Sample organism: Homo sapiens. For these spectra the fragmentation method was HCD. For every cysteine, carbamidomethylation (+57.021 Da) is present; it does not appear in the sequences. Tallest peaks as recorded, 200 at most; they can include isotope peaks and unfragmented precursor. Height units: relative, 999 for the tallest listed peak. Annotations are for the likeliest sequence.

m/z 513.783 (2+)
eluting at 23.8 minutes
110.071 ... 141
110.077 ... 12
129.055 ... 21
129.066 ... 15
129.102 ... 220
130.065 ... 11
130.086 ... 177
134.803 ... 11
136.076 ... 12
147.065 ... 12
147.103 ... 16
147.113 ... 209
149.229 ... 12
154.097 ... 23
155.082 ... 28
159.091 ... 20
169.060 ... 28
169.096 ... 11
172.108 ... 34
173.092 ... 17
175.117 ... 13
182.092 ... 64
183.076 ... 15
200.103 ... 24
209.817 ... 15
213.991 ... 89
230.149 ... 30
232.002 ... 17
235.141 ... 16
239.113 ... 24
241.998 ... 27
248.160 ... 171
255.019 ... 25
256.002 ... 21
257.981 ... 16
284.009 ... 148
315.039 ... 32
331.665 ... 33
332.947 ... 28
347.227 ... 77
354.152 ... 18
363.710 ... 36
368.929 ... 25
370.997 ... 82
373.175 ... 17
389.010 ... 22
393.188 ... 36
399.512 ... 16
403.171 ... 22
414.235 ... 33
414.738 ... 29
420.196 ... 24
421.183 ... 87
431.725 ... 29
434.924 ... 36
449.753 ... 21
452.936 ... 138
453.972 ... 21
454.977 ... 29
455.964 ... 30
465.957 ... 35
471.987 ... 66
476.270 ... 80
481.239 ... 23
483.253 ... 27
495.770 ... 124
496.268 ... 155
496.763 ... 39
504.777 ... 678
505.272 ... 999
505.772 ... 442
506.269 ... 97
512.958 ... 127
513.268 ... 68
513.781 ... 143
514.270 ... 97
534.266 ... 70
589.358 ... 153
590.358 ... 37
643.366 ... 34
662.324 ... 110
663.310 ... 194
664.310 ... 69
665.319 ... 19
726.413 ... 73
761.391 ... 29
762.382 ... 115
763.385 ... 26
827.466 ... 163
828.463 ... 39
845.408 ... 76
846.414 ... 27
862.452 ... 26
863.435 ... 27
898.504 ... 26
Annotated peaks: 147.113 y1, 248.160 y2, 347.227 y3, 476.270 y4, 589.358 y5, 726.413 y6, 363.710 y6 2+, 827.466 y7, 414.235 y7 2+, 898.504 y8, 449.753 y8 2+, 200.103 b2, 129.102 y1-H2O, 130.086 y1-NH3, 230.149 y2-H2O, 182.092 b2-H2O, 183.076 b2-NH3, 420.196 b4-H2O, 421.183 b4-NH3, 534.266 b5-NH3, 662.324 b6-H2O, 663.310 b6-NH3, 331.665 b6-H2O 2+, 761.391 b7-H2O, 762.382 b7-NH3, 862.452 b8-H2O, 863.435 b8-NH3, 431.725 b8-H2O 2+, 172.108 a2, 504.777 p-H2O 2+, 505.272 p-NH3 2+, 513.781 p 2+, 155.082 internal-AT-H2O, 173.092 internal-AT, 239.113 internal-TH, 481.239 internal-THLE, 110.071 imm. H, 414.738 y7 2+ M+1, 505.772 p-NH3 2+ M+1, 506.269 p-NH3 2+ M+2, 590.358 y5 M+1, 664.310 b6-NH3 M+1, 665.319 b6-NH3 M+2, 763.385 b7-NH3 M+1, 828.463 y7 M+1
Top hit: QATHLEVTK
Confidence: 99%
Modified residues: none
Formula: C44H75N13O15
Monoisotopic mass: 1025.5506 Da
Intensity explained: 72%
Backbone bonds with an ion: 8 of 8
From protein: Dipeptidase 3 (DPEP3, Q9H4B8)
Organism: Homo sapiens
Precursor neutral mass: 1025.551 Da
Order not fixed by the main ion series: none